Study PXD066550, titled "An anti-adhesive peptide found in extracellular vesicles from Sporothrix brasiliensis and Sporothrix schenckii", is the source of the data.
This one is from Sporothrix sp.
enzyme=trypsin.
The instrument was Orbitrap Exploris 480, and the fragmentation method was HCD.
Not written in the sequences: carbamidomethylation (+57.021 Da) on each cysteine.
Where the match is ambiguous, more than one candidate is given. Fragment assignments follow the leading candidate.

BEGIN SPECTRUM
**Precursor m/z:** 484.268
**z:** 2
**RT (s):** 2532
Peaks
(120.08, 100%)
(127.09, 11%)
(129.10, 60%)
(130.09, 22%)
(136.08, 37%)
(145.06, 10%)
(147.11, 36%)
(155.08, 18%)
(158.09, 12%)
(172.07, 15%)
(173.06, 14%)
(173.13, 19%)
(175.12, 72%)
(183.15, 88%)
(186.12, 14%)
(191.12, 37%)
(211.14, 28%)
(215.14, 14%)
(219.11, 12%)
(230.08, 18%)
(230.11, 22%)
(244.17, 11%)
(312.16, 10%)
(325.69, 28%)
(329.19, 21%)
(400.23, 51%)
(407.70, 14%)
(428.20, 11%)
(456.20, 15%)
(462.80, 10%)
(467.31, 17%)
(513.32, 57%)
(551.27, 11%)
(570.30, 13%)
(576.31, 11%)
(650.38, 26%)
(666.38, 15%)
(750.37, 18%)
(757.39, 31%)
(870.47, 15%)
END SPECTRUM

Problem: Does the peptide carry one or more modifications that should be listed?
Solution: No, there is none to report.

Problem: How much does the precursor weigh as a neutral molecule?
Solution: 966.521 Da, i.e. (m/z − 1.00728) × 2.

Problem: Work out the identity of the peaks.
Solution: 120.08 is Imm-F, 129.10 is y1-H2O, 130.09 is y1-NH3, 136.08 is Imm-Y, 147.11 is y1, 183.15 is a2, 211.14 is b2, 576.31 is y5-H2O, 757.39 is y6, 870.47 is y7

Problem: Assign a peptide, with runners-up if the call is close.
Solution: PIYFQTAK [0.98]